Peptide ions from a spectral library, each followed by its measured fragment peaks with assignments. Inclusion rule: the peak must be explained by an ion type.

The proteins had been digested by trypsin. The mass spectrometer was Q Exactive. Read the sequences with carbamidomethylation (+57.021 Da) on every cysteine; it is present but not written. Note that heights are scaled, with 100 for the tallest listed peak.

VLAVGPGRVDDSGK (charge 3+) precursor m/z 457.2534
130.086 16 y1-NH3+
143.118 41 internal AV-CO
147.113 27 y1+
171.112 11 internal AV
185.165 100 a2+
204.133 8 y2+
213.160 39 b2+
291.166 42 y3+
465.735 13 y9++
494.245 53 y10++
543.779 26 y11++
579.298 51 y12++
635.841 8 y13++
685.374 4 p++
930.461 4 y9+
987.484 44 y10+
Match confidence: secure, 99%